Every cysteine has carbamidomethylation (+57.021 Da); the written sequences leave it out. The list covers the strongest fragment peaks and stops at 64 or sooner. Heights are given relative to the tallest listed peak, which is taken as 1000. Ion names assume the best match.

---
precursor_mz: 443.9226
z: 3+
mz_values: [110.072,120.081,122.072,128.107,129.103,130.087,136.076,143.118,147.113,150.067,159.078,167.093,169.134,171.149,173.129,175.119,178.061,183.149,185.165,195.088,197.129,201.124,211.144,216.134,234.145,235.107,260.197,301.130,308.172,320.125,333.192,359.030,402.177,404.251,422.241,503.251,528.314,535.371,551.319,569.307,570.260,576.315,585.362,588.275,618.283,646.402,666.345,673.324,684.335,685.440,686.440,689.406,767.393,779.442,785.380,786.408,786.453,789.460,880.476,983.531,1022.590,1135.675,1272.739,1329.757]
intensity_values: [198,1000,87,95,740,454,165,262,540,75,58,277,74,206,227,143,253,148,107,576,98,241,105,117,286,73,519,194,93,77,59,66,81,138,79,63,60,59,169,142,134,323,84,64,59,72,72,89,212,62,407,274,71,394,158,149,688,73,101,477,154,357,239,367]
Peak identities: 147.11 = y(1), 234.15 = y(2), 404.25 = y(4), 551.32 = y(5), 666.35 = y(6), 767.39 = y(7), 880.48 = y(8), 1022.59 = y(9), 1135.68 = y(10), 1272.74 = y(11), 195.09 = b(2), 308.17 = b(3), 779.44 = b(7), 983.53 = b(9), 129.10 = y(1)-H2O, 130.09 = y(1)-NH3, 216.13 = y(2)-H2O, 646.40 = b(6)-H2O, 167.09 = a(2), 1329.76 = prec, 173.13 = int. LS-CO, 201.12 = int. LS, 320.13 = int. DFG, 110.07 = imm(H), 120.08 = imm(F)
Proposed sequence: GHIK(me)LTDFGLSK [0.90]
PTMs: methylation on K4; Theoretical neutral mass: 1328.7452 Da; Precursor error: +0.6 ppm; Matched intensity: 55%; From protein: non-specific serine/threonine protein kinase (Tb07.10C21.210, Q582J2); Protein positions: 208-219; Measured neutral mass: 1328.746 Da

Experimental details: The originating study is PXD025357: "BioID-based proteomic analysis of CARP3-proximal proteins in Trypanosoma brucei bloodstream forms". In terms of species, the sample is from Trypanosoma brucei. Sample details: material: cells; time: bloodstream form. Protein cleavage by trypsin. Note that the instrument was Q Exactive. The peak lists were processed by MaxQuant, which moves fragments of known charge to their 1+ m/z.